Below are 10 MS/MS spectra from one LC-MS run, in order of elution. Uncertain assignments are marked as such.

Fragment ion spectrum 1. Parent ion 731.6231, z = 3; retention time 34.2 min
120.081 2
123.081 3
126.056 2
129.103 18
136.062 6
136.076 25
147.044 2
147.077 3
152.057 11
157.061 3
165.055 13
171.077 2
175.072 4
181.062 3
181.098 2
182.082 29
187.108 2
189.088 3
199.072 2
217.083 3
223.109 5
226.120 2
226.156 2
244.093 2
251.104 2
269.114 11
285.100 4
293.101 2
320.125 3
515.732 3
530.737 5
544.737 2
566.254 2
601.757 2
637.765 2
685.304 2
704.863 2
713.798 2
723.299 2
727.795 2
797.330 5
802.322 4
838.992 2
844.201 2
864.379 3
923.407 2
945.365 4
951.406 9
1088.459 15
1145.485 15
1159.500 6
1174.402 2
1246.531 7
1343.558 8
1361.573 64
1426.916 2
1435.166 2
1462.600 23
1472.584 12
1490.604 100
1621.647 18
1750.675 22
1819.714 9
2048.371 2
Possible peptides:
  SEDTRSTSSHGTDEMESSSY | 0.99
Modified residues: none | Error: +1.2 ppm | Cleavages seen: 12 of 19 | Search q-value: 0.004 | Source protein: PHD finger protein 6 (PHF6, Q8IWS0) | Precursor neutral mass: 2191.847 Da | Order not fixed by the main ion series: S1-E2, D3-S8
Interpreted peaks:
m/z 136.076: Y immonium
m/z 147.077: internal SS-CO
m/z 157.061: internal SS-H2O
m/z 175.072: internal SS
m/z 182.082: y1
m/z 189.088: a2
m/z 199.072: b2-H2O
m/z 217.083: b2
m/z 251.104: y2-H2O
m/z 269.114: y2
m/z 544.737: b10 2+
m/z 802.322: b15-H2O 2+
m/z 864.379: b8
m/z 923.407: a9
m/z 951.406: b9
m/z 1088.459: b10
m/z 1145.485: b11
m/z 1246.531: b12
m/z 1343.558: b13-H2O
m/z 1361.573: b13
m/z 1462.600: a14
m/z 1472.584: b14-H2O
m/z 1490.604: b14
m/z 1621.647: b15
m/z 1750.675: b16
m/z 1819.714: b17-H2O

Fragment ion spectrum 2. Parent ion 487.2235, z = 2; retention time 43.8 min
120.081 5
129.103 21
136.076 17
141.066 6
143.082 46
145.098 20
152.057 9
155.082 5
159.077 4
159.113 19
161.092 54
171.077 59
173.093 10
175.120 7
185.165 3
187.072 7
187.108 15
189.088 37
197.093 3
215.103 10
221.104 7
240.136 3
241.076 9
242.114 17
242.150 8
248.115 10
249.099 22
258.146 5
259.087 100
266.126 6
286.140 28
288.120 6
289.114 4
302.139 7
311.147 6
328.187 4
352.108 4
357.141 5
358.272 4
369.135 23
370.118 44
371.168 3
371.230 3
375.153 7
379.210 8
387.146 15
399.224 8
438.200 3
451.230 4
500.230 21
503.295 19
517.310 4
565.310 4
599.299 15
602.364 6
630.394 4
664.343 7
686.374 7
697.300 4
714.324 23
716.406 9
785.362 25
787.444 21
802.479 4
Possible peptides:
  STADVIQHC | 0.99
Modified residues: none | Error: -1.1 ppm | Cleavages seen: 6 of 8 | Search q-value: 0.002 | Source protein: Nucleoporin NUP188 (NUP188, Q5SRE5) | Precursor neutral mass: 972.432 Da | Order not fixed by the main ion series: S1-T2, H8-C9
Interpreted peaks:
m/z 145.098: internal TA-CO
m/z 155.082: internal TA-H2O
m/z 159.077: internal AD-CO
m/z 161.092: a2
m/z 171.077: b2-H2O
m/z 173.093: internal TA
m/z 187.072: internal AD
m/z 187.108: internal DV-CO
m/z 189.088: b2
m/z 215.103: internal DV
m/z 241.076: y2-H2O
m/z 242.114: b3-H2O
m/z 242.150: internal IQ
m/z 259.087: y2
m/z 266.126: internal QH
m/z 286.140: internal ADV
m/z 288.120: internal TAD
m/z 328.187: internal DVI
m/z 357.141: b4-H2O
m/z 369.135: y3-H2O
m/z 370.118: y3-NH3
m/z 375.153: b4
m/z 379.210: internal IQH
m/z 387.146: y3
m/z 399.224: internal ADVI
m/z 500.230: y4
m/z 599.299: y5
m/z 697.300: y6-NH3
m/z 714.324: y6
m/z 785.362: y7

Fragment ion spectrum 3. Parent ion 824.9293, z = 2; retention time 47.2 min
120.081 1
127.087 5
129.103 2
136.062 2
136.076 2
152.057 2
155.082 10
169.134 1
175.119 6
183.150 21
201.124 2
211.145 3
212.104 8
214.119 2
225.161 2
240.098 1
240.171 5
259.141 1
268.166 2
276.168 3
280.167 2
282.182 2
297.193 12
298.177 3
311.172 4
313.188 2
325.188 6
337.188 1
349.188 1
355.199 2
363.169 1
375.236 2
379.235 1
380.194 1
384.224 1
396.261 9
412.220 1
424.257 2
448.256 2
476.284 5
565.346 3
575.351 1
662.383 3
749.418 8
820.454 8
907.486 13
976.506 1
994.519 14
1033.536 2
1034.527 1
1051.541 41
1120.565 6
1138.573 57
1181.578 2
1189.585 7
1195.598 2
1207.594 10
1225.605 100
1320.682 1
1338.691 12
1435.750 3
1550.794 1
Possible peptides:
  VGGPISSGSSASSVTVTR | 0.99
Modified residues: none | Error: +0.8 ppm | Cleavages seen: 15 of 17 | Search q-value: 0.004 | Source protein: Prelamin-A/C (LMNA, P02545) | Precursor neutral mass: 1647.844 Da | Order not fixed by the main ion series: V1-G3
Interpreted peaks:
m/z 127.087: internal GP-CO
m/z 129.103: a2
m/z 155.082: internal GP
m/z 175.119: y1
m/z 183.150: internal PI-CO
m/z 201.124: internal IS
m/z 211.145: internal PI
m/z 212.104: internal GGP
m/z 214.119: b3
m/z 259.141: y2-NH3
m/z 268.166: internal GPI
m/z 276.168: y2
m/z 280.167: internal PIS-H2O
m/z 298.177: internal PIS
m/z 311.172: b4
m/z 325.188: internal GGPI
m/z 355.199: internal GPIS
m/z 375.236: y3
m/z 396.261: a5
m/z 424.257: b5
m/z 476.284: y4
m/z 575.351: y5
m/z 662.383: y6
m/z 749.418: y7
m/z 820.454: y8
m/z 907.486: y9
m/z 976.506: y10-H2O
m/z 994.519: y10
m/z 1033.536: y11-H2O
m/z 1051.541: y11
m/z 1120.565: y12-H2O
m/z 1138.573: y12
m/z 1207.594: y13-H2O
m/z 1225.605: y13
m/z 1320.682: y14-H2O
m/z 1338.691: y14
m/z 1435.750: y15

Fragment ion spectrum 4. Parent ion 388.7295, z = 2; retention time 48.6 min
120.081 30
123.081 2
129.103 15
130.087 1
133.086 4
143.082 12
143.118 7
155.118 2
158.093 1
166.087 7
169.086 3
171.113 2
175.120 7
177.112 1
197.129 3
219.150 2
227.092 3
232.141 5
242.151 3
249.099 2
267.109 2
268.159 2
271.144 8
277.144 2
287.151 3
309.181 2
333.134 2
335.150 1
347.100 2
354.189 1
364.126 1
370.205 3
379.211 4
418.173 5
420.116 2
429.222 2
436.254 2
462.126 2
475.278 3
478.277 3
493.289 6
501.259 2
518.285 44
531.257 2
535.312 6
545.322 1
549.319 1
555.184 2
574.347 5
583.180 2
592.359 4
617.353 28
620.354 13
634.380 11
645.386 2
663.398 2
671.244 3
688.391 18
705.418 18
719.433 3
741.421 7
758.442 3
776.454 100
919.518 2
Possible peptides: not identified
Precursor neutral mass: 775.444 Da

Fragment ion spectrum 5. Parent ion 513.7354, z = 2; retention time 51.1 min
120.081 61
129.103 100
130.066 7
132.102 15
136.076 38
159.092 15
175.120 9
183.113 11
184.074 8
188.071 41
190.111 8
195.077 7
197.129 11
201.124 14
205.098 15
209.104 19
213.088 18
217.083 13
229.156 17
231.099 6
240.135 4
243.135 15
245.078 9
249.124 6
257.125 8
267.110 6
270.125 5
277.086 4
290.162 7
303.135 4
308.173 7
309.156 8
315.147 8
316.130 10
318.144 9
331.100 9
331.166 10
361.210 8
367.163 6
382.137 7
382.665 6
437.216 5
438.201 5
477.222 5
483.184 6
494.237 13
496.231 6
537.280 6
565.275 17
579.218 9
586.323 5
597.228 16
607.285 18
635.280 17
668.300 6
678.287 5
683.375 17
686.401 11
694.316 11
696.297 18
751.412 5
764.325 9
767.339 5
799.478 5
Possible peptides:
  HAVEGAEQW | 0.90
Modified residues: none | Error: -0.4 ppm | Cleavages seen: 7 of 8 | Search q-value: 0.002 | Source protein: Lipid transferase CIDEB (CIDEB, Q9UHD4) | Precursor neutral mass: 1025.456 Da | Order not fixed by the main ion series: H1-A2
Interpreted peaks:
m/z 159.092: W immonium
m/z 205.098: y1
m/z 209.104: b2
m/z 290.162: b3-H2O
m/z 308.173: b3
m/z 315.147: y2-H2O
m/z 316.130: y2-NH3
m/z 437.216: b4
m/z 494.237: b5
m/z 537.280: a6
m/z 565.275: b6
m/z 694.316: b7

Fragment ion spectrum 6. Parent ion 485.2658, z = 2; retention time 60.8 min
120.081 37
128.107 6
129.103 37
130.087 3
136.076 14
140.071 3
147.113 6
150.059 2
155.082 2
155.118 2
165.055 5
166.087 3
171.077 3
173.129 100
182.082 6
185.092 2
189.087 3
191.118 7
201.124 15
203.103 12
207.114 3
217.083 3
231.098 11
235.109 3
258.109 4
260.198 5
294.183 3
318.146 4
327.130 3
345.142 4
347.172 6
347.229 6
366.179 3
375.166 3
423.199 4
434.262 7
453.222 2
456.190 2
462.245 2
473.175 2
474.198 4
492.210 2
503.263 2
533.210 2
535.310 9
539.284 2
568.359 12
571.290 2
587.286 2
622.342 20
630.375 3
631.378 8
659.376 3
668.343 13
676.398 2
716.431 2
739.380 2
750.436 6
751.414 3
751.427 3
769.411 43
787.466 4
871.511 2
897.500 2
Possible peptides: no confident match
Precursor neutral mass: 968.517 Da

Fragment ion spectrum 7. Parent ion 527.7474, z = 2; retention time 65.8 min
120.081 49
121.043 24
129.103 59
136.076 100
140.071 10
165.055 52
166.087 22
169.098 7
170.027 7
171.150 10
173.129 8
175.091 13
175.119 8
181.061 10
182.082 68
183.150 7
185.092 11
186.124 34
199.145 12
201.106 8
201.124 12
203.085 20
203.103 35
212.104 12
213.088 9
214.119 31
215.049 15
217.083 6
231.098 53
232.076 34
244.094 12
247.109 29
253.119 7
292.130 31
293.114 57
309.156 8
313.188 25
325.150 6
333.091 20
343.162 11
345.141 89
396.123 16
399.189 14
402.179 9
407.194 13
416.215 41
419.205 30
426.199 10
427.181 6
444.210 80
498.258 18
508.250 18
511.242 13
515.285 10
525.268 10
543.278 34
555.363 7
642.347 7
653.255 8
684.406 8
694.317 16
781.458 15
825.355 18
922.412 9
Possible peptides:
  TENVVVCQY | 0.99
Modified residues: none | Error: +0.1 ppm | Cleavages seen: 6 of 8 | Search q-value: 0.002 | Source protein: Transcription initiation factor IIA subunit 1 (GTF2A1, P52655) | Precursor neutral mass: 1053.480 Da | Order not fixed by the main ion series: T1-E2, C7-Q8
Interpreted peaks:
m/z 136.076: Y immonium
m/z 182.082: y1
m/z 203.103: a2
m/z 213.088: b2-H2O
m/z 231.098: b2
m/z 292.130: y2-H2O
m/z 293.114: y2-NH3
m/z 313.188: internal NVV
m/z 325.150: internal ENV-H2O
m/z 343.162: internal ENV
m/z 345.141: b3
m/z 396.123: y3-NH3
m/z 416.215: a4
m/z 426.199: b4-H2O
m/z 427.181: b4-NH3
m/z 444.210: b4
m/z 515.285: a5
m/z 525.268: b5-H2O
m/z 543.278: b5
m/z 642.347: b6

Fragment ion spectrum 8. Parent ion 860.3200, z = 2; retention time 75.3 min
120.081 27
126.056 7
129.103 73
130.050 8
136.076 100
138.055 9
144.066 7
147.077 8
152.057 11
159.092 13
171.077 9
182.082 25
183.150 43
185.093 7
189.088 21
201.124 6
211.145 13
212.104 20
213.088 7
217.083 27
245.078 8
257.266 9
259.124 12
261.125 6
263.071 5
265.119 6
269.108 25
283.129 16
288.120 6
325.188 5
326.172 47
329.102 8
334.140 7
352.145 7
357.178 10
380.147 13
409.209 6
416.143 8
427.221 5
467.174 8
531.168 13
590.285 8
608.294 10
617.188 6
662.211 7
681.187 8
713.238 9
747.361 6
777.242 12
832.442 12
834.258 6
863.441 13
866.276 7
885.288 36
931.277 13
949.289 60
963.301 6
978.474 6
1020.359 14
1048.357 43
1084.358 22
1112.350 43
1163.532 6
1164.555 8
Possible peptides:
  MHM(+15.99)DMDGDYPIDTY | 0.95
Modified residues: oxidation on M3 | Error: -0.5 ppm | Cleavages seen: 10 of 13 | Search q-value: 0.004 | Source protein: Junction plakoglobin (JUP, P14923) | Precursor neutral mass: 1718.625 Da | Order not fixed by the main ion series: M1-H2, P10-D12
Interpreted peaks:
m/z 136.076: Y immonium
m/z 182.082: y1
m/z 265.119: y2-H2O
m/z 269.108: b2
m/z 283.129: y2
m/z 326.172: internal PID
m/z 352.145: b3-CH4SO
m/z 380.147: y3-H2O
m/z 416.143: b3
m/z 427.221: internal PIDT
m/z 467.174: b4-CH4SO
m/z 531.168: b4
m/z 590.285: y5-H2O
m/z 608.294: y5
m/z 662.211: b5
m/z 713.238: b6-CH4SO
m/z 777.242: b6
m/z 834.258: b7
m/z 885.288: b8-CH4SO
m/z 931.277: b8-H2O
m/z 949.289: b8
m/z 1048.357: b9-CH4SO
m/z 1084.358: a9
m/z 1112.350: b9

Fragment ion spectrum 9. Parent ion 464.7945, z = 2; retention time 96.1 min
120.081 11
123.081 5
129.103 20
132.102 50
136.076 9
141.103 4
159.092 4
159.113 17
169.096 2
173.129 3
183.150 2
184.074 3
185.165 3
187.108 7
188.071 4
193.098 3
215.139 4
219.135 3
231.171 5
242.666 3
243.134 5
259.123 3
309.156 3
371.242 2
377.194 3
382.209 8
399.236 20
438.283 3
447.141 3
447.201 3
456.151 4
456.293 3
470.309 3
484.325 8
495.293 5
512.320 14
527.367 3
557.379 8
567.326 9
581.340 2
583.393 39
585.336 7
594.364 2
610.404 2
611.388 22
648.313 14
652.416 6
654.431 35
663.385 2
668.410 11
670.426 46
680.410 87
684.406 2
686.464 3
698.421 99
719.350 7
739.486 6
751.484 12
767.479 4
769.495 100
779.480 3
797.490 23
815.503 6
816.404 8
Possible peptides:
  LERLVSVL | 0.95
Modified residues: none | Error: -0.9 ppm | Cleavages seen: 7 of 7 | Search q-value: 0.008 | Source protein: Alanine--tRNA ligase, cytoplasmic (AARS1, P49588) | Precursor neutral mass: 927.574 Da | Order not fixed by the main ion series: none
Interpreted peaks:
m/z 132.102: y1
m/z 159.113: internal VS-CO
m/z 169.096: internal VS-H2O
m/z 187.108: internal VS
m/z 215.139: a2
m/z 231.171: y2
m/z 243.134: b2
m/z 371.242: a3
m/z 382.209: b3-NH3
m/z 399.236: b3
m/z 456.293: internal RLVS
m/z 484.325: a4
m/z 495.293: b4-NH3
m/z 512.320: b4
m/z 583.393: a5
m/z 594.364: b5-NH3
m/z 611.388: b5
m/z 670.426: a6
m/z 680.410: b6-H2O
m/z 686.464: y6
m/z 698.421: b6
m/z 769.495: a7
m/z 779.480: b7-H2O
m/z 797.490: b7
m/z 815.503: y7

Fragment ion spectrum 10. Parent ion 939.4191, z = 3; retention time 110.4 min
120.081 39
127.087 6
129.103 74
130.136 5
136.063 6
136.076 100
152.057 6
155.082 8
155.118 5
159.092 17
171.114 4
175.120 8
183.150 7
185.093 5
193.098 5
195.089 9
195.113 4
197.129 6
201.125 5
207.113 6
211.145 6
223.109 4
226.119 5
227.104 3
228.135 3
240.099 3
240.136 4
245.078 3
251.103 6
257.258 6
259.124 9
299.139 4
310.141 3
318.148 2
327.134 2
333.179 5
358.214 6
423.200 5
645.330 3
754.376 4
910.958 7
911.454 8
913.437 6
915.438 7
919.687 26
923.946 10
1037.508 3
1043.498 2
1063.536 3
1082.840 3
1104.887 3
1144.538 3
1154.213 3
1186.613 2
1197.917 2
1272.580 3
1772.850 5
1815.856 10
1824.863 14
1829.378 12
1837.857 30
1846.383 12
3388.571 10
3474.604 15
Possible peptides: no confident match
Precursor neutral mass: 2815.235 Da

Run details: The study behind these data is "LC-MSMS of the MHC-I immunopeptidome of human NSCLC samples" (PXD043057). Taxonomy: Homo sapiens. No protease step here; the peptides were measured undigested. Instrument: orbitrap.